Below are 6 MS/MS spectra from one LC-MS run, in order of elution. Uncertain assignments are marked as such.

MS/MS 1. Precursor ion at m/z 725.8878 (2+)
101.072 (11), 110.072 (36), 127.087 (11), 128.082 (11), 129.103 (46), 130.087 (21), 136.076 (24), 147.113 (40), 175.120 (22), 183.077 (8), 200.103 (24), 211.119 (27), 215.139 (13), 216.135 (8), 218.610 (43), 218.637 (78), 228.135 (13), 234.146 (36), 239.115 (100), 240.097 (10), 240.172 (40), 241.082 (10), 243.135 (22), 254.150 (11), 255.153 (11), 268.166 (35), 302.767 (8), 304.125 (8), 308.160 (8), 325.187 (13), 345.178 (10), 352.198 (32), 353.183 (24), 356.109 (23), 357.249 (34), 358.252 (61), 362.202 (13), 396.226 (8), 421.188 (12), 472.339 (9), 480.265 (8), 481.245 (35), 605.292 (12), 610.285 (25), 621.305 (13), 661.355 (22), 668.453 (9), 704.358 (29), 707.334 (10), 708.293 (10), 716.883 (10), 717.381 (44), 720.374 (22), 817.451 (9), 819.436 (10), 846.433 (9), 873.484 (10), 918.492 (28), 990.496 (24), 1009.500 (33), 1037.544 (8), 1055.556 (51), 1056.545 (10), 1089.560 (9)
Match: (+26.02)-QLQHTLNEVQSK (90%)
Ions assigned:
| m/z | ion |
|---|---|
| 147.113 | y1 |
| 234.146 | y2 |
| 362.202 | y3 |
| 704.358 | y6 |
| 817.451 | y7 |
| 918.492 | y8 |
| 1055.556 | y9 |
| 268.166 | b2 |
| 396.226 | b3 |
| 990.496 | b8 |
| 1089.560 | b9 |
| 129.103 | y1-H2O |
| 130.087 | y1-NH3 |
| 216.135 | y2-H2O |
| 345.178 | y3-NH3 |
| 1037.544 | y9-H2O |
| 127.087 | a1 |
| 240.172 | a2 |
| 716.883 | precursor-H2O(2+) |
| 717.381 | precursor-NH3(2+) |
| 352.198 | int(HTL) |
| 101.072 | immonium Q |
| 110.072 | immonium H |

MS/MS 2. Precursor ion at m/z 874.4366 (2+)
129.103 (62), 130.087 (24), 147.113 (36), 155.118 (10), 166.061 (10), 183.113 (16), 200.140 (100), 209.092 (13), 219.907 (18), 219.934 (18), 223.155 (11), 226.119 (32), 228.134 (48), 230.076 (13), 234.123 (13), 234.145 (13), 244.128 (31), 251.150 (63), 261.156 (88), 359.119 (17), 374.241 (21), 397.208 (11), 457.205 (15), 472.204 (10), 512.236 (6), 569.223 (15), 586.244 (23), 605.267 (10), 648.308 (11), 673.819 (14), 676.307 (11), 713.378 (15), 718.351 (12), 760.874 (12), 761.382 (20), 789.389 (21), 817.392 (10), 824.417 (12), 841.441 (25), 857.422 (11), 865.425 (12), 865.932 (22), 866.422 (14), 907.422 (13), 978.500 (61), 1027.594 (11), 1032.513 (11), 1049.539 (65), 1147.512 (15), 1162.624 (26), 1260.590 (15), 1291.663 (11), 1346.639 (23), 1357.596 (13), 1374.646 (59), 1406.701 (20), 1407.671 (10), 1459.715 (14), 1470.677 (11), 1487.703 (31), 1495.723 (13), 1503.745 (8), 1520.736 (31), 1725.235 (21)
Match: NLNDEIAHQD(-18.01)ELINK (70%) / NLNDEIAHQDE(-18.01)LINK (20%)
Ions assigned for the leading candidate:
| m/z | ion |
|---|---|
| 147.113 | y1 |
| 261.156 | y2 |
| 374.241 | y3 |
| 713.378 | y6 |
| 841.441 | y7 |
| 978.500 | y8 |
| 1049.539 | y9 |
| 1162.624 | y10 |
| 1291.663 | y11 |
| 1406.701 | y12 |
| 1520.736 | y13 |
| 760.874 | y13(2+) |
| 228.134 | b2 |
| 457.205 | b4 |
| 586.244 | b5 |
| 907.422 | b8 |
| 1487.703 | b13 |
| 129.103 | y1-H2O |
| 130.087 | y1-NH3 |
| 244.128 | y2-NH3 |
| 824.417 | y7-NH3 |
| 1032.513 | y9-NH3 |
| 569.223 | b5-NH3 |
| 1357.596 | b12-NH3 |
| 1470.677 | b13-NH3 |
| 200.140 | a2 |
| 1459.715 | a13 |
| 865.425 | precursor-H2O(2+) |
| 865.932 | precursor-NH3(2+) |
| 230.076 | int(ND) |
| 359.119 | int(NDE) |
| 472.204 | int(LNDE) |
| 761.382 | y13(2+) iso1 |

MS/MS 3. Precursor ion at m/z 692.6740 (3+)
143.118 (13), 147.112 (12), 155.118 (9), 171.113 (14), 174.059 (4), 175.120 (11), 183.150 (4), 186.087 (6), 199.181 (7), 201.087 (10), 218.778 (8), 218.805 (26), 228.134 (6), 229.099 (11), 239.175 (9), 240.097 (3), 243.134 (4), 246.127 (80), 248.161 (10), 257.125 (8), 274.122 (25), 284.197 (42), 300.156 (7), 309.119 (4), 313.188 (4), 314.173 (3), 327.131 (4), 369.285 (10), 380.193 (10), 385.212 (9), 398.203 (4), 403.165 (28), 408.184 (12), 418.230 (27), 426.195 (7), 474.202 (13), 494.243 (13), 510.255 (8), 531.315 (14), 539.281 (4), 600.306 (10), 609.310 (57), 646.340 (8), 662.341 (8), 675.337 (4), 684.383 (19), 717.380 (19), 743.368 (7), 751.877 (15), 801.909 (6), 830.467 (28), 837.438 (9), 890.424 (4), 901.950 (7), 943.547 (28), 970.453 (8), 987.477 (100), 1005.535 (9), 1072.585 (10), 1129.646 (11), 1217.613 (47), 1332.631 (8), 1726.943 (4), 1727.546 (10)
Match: C(+57.02)LEAVGLDPDMYRIGHTK via the M+1 peak (99%)
Ions assigned:
| m/z | ion |
|---|---|
| 147.112 | y1 |
| 248.161 | y2 |
| 1005.535 | y8 |
| 1217.613 | y10 |
| 609.310 | y10(2+) |
| 1332.631 | y11 |
| 751.877 | y13(2+) |
| 274.122 | b2 |
| 403.165 | b3 |
| 474.202 | b4 |
| 600.306 | y10-H2O(2+) |
| 246.127 | a2 |
| 228.134 | int(AVG) |
| 300.156 | int(EAV) |
| 314.173 | int(LEA) |
| 385.212 | int(VGLD) |

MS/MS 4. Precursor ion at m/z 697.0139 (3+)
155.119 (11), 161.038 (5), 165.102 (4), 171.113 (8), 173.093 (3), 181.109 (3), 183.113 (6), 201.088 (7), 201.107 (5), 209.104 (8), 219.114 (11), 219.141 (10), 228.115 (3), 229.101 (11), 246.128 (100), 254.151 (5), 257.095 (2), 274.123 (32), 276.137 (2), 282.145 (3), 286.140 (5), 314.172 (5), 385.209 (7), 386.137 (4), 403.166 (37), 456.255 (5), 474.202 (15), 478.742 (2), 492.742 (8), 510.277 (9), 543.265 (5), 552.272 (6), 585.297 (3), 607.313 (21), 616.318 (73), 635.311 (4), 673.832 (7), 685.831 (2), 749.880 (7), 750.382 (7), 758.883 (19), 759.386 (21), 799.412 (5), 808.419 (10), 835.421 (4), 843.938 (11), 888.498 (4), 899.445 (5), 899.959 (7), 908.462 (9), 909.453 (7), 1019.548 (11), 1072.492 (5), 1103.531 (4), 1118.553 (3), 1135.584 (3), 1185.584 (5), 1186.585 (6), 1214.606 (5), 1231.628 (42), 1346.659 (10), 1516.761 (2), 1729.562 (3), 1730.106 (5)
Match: C(+57.02)LEAVGLDPDMYR(+14.02)IGHTK (20%) / C(+57.02)LEAVGLDPDMYRIGHTK(+14.02) (10%)
Ions assigned for the leading candidate:
| m/z | ion |
|---|---|
| 1019.548 | y8 |
| 510.277 | y8(2+) |
| 1231.628 | y10 |
| 616.318 | y10(2+) |
| 1346.659 | y11 |
| 673.832 | y11(2+) |
| 1516.761 | y13 |
| 758.883 | y13(2+) |
| 808.419 | y14(2+) |
| 843.938 | y15(2+) |
| 908.462 | y16(2+) |
| 274.123 | b2 |
| 403.166 | b3 |
| 474.202 | b4 |
| 1214.606 | y10-NH3 |
| 607.313 | y10-H2O(2+) |
| 749.880 | y13-H2O(2+) |
| 799.412 | y14-H2O(2+) |
| 835.421 | y15-NH3(2+) |
| 246.128 | a2 |
| 171.113 | int(AV) |
| 173.093 | int(EA-CO) |
| 201.088 | int(EA) |
| 286.140 | int(GLD) |
| 314.172 | int(LEA) |
| 385.209 | int(VGLD) |
| 750.382 | y13-H2O(2+) iso1 |
| 759.386 | y13(2+) iso1 |

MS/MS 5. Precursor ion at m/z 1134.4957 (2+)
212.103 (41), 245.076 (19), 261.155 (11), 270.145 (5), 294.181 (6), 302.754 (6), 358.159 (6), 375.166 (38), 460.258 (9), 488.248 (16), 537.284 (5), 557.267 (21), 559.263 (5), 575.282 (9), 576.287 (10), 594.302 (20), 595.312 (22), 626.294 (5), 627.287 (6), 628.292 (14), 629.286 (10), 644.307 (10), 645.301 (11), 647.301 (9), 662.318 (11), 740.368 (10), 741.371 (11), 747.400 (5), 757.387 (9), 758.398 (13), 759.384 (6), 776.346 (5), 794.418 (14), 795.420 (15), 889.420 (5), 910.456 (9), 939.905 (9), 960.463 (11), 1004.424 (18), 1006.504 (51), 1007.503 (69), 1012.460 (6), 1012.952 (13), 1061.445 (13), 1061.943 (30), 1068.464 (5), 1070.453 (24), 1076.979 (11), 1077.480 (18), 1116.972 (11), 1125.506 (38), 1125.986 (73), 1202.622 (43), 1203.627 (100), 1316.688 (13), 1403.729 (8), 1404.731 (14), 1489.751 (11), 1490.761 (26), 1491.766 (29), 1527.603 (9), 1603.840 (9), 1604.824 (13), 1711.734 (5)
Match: DELQAALEEAEAALEQEENK plus a calcium ion in place of two protons (+37.947 Da), site not determined (90%)
Ions assigned:
| m/z | ion |
|---|---|
| 261.155 | y2 |
| 647.301 | y5 |
| 776.346 | y6 |
| 889.420 | y7 |
| 960.463 | y8 |
| 1527.603 | y13 |
| 1711.734 | y15 |
| 1012.460 | y18(2+) |
| 1076.979 | y19(2+) |
| 245.076 | b2 |
| 358.159 | b3 |
| 628.292 | b6 |
| 741.371 | b7 |
| 629.286 | y5-H2O |
| 1068.464 | y19-NH3(2+) |
| 1125.506 | precursor-H2O(2+) |
| 1125.986 | precursor-NH3(2+) |
| 1077.480 | y19(2+) iso1 |

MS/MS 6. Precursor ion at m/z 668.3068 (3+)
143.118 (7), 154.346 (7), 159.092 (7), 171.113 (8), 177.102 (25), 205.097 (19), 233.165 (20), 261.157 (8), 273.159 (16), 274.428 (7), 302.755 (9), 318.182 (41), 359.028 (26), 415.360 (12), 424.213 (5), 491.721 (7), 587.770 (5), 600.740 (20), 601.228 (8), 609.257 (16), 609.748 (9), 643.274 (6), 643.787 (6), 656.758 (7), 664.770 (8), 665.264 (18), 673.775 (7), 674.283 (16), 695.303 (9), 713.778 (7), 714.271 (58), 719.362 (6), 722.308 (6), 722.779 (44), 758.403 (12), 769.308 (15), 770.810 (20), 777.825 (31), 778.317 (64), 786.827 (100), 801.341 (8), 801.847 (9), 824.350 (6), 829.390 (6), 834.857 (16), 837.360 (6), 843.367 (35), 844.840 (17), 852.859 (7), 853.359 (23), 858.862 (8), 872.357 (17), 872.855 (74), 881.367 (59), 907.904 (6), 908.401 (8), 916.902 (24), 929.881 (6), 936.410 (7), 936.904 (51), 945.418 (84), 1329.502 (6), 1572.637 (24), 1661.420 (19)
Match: LGFLPEEWFQFFYNK with a calcium ion in place of two protons (+37.947 Da); the site is not settled (90%)
Ions assigned:
| m/z | ion |
|---|---|
| 261.157 | y2 |
| 424.213 | y3 |
| 673.775 | y9(2+) |
| 1572.637 | y11 |
| 786.827 | y11(2+) |
| 843.367 | y12(2+) |
| 916.902 | y13(2+) |
| 945.418 | y14(2+) |
| 171.113 | b2 |
| 318.182 | b3 |
| 824.350 | b7 |
| 829.390 | y6-NH3 |
| 664.770 | y9-H2O(2+) |
| 665.264 | y9-NH3(2+) |
| 777.825 | y11-H2O(2+) |
| 778.317 | y11-NH3(2+) |
| 834.857 | y12-NH3(2+) |
| 907.904 | y13-H2O(2+) |
| 908.401 | y13-NH3(2+) |
| 936.410 | y14-H2O(2+) |
| 936.904 | y14-NH3(2+) |
| 143.118 | a2 |
| 177.102 | int(GF-CO) |
| 205.097 | int(GF) |
| 159.092 | immonium W |

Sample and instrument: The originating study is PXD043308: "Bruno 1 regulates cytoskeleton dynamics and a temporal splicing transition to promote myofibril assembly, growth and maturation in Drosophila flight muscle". Organism(s): Drosophila melanogaster. Experimental condition: material: flight muscle. Cleaved with trypsin. Mass spectrometer: Q Exactive HF. Fragmentation method: HCD.